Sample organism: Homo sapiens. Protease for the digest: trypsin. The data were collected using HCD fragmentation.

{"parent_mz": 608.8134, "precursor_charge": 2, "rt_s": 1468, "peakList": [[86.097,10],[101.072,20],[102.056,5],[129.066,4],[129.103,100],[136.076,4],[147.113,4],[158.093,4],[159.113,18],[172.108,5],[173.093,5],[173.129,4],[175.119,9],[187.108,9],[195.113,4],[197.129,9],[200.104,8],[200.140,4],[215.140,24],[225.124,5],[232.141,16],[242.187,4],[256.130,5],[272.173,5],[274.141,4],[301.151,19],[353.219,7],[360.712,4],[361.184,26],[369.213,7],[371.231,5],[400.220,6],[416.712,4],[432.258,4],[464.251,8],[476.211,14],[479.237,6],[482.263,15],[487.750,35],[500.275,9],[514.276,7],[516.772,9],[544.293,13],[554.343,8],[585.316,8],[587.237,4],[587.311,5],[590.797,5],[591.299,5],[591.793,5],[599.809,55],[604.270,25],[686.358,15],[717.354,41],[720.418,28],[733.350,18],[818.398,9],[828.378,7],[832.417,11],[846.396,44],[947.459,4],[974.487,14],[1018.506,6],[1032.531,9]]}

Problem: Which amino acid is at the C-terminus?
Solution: Arginine [R].

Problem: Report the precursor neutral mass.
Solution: The m/z less the proton mass (1.00728), all multiplied by 2, is 1215.612 Da.

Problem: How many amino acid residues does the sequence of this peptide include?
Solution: It has 10 residues.

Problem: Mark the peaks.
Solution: 175.119 y(1) +R, 232.141 y(2) +G, 361.184 y(3) +E, 476.211 y(4) +D, 604.270 y(5) +Q, 717.354 y(6) +L, 846.396 y(7) +E, 974.487 y(8) +K, 487.750 y(8) 2+, 544.293 y(9) 2+ +L, 371.231 b(3) +ELK, 500.275 b(4) +E, 158.093 y(1)-NH3, 479.237 y(8)-NH3 2+, 225.124 b(2)-H2O, 353.219 b(3)-H2O, 482.263 b(4)-H2O, 102.056 a(1), 215.140 a(2), 599.809 prec-H2O 2+, 242.187 internal LK, 86.097 imm. L/I, 101.072 imm. Q

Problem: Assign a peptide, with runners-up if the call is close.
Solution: ELKELQDEGR
Match confidence: 99%

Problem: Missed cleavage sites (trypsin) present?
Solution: Total missed: 1 (after K3).

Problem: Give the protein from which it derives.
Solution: Zinc finger protein 644 (ZNF644, Q9H582), residues 483 to 492.

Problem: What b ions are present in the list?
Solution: b3 and b4.

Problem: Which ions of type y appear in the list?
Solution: y1, y2, y3, y4, y5, y6, y7, y8 and y9.